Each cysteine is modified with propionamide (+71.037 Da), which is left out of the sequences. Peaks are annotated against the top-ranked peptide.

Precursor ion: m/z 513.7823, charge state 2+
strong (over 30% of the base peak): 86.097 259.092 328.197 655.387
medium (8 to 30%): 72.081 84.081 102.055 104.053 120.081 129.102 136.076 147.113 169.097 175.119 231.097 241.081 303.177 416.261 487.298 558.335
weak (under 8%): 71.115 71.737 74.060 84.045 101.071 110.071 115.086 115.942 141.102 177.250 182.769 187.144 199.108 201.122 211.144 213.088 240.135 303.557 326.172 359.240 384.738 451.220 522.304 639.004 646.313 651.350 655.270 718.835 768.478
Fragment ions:
175.119 y1 +R
303.177 y3 +GA
416.261 y4 +I
487.298 y5 +A
558.335 y6 +A
655.387 y7 +P
328.197 y7^2+
768.478 y8 +L
384.738 y8^2+
259.092 b2 +EE
241.081 b2-18
451.220 b4-18
102.055 a1
231.097 a2
141.102 internal-PA-28
169.097 internal-PA
211.144 internal-LP
240.135 internal-PAA
84.045 imm(E-18)
86.097 imm(L/I)
Shortlist: {"EELPAAIGAR": "confident, 99%"}
Modifications: none | Protein match: Uncharacterized protein (LOC516108, F1MEN1) | Taxon: Bos taurus | Precursor neutral mass: 1025.550 Da | Order not fixed by the main ion series: G8-A9

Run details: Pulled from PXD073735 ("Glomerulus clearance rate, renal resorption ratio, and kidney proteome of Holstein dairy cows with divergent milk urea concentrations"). Material from Bos taurus was analysed. Cleaved with trypsin. Instrument | Q Exactive HF.